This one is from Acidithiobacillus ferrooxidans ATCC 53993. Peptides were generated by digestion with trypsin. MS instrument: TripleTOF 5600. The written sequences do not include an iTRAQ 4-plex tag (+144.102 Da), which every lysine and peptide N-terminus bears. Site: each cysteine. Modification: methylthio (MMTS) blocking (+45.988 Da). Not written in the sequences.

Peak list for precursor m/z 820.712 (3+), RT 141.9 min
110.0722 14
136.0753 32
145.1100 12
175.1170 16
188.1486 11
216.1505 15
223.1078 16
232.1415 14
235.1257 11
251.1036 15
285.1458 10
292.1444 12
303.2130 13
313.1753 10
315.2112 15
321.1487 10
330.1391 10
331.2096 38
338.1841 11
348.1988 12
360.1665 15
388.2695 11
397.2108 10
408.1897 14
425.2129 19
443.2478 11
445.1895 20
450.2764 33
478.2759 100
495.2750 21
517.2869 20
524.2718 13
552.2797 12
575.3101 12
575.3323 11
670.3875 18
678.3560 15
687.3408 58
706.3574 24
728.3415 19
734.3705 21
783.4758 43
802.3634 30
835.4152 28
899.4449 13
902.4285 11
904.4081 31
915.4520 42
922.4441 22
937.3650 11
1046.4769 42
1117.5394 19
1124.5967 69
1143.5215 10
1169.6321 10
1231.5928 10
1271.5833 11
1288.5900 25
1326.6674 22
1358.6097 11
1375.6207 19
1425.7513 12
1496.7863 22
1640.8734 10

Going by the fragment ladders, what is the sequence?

The precursor has m/z 820.712 and charge 3+, which gives a neutral mass of 2459.114 Da.

Start at 19.018 (water plus a proton) and follow the y series from the C-terminus:
y1 175.1170: +156.0992 = R
y2 338.1841: +163.0671 = Y
y3 425.2129: +87.0288 = S
y5 687.3408: +262.1279 = tentatively V + Y, order unknown
y6 802.3634: +115.0226 = D
y7 915.4520: +113.0886 = L/I
y8 1046.4769: +131.0249 = M
y ion 1288.5900: +242.1131 = tentatively E + L/I, or N + Q, order unknown
y ion 1375.6207: +87.0307 = S
Spacing between the final y ion and MH+: 1084.50 = unidentified residues

b ladder from the N-terminus, baseline proton = 1.007:
b1 232.1415: +231.1342 = S with the terminal +144.10
b2 331.2096: +99.0681 = V
b3 478.2759: +147.0663 = F
b4 575.3323: +97.0564 = P
b5 706.3574: +131.0251 = M
b6 835.4152: +129.0578 = E
b7 922.4441: +87.0289 = S

Across the two ladders, b 922.4441 to the complement of y 1375.6207: 163.06 = Y

Sequence with mass gaps: SVFPMESYS<242.1131>MLD<262.1279>SYR. Leu and Ile weigh the same, so both are written L.

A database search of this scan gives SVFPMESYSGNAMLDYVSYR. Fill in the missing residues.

GNA accounts for the 242.1131 gap (calc. 242.102).
YV accounts for the 262.1279 gap (calc. 262.132).
Its calculated mass is 2459.126 Da, and the precursor gives 2459.114.

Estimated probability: 99%
Peak identities: imm(Y) (136.0753), tag ion (145.1100), y1 (175.1170), int SY-CO (223.1078), b1 (232.1415), int SY (251.1036), a2 (303.2130), int SGNA (330.1391), b2 (331.2096), y2 (338.1841), y3-NH3 (408.1897), y3 (425.2129), a3 (450.2764), b3 (478.2759), b4 (575.3323), y5 (687.3408), b5 (706.3574), y6 (802.3634), b6 (835.4152), y7 (915.4520), b7 (922.4441), y8 (1046.4769), y9 (1117.5394), y10 (1231.5928), y11-NH3 (1271.5833), y11 (1288.5900), y12-NH3 (1358.6097), y12 (1375.6207)